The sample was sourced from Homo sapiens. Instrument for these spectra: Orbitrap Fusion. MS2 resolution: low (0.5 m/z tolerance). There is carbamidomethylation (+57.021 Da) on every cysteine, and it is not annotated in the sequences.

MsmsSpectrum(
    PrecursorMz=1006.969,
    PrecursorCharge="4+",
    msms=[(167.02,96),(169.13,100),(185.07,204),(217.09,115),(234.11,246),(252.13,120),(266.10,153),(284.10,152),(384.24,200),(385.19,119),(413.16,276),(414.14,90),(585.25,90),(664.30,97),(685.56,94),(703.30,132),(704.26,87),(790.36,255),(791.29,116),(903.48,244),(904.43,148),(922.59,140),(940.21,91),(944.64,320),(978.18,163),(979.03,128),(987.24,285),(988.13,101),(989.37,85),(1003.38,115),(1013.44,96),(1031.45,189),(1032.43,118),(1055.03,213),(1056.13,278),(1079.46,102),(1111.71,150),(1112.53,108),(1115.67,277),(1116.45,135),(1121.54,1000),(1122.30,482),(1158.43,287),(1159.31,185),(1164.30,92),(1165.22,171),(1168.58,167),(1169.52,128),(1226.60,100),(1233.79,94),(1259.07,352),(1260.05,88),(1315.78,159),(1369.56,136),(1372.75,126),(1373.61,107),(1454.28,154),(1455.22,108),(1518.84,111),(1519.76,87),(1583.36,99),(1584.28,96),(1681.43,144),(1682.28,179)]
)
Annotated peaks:
- 185.07: y1
- 384.24: y3
- 703.30: y6
- 790.36: y7
- 903.48: y8
- 1031.45: y9
- 1168.58: y10
- 1369.56: y12
- 685.56: y12 2+
- 922.59: y17 2+
- 987.24: y18 2+
- 1055.03: y19 2+
- 1111.71: y20 2+
- 1233.79: y22 2+
- 1372.75: y24 2+
- 1454.28: y25 2+
- 1518.84: y26 2+
- 1583.36: y27 2+
- 1056.13: y27 3+
- 1121.54: y29 3+
- 1164.30: y30 3+
- 1259.07: y33 3+
- 252.13: b2
- 664.30: b6
- 1079.46: b28 3+
- 234.11: b2-H2O
- 1226.60: b21-H2O 2+ or y32 3+
- 1681.43: y29 2+ or b30-H2O 2+
- 791.29: y7 13C
- 904.43: y8 13C
- 1032.43: y9 13C
- 1169.52: y10 13C
Possible peptides:
* DK(+8.01)PSVEPVEEYDYEDLK(+8.01)ESSNSVSNHQLSGFDQAR(+10.01) (0.99)
Mods: a heavy SILAC label on K2, a heavy SILAC label on K17 and a heavy SILAC label on R35 | Residues the ladder does not order: D1-K2, P3-V5, P7-V8, D12-Y13, E14-D15, S19-V23, S24-N25, G30-D32, Q33-A34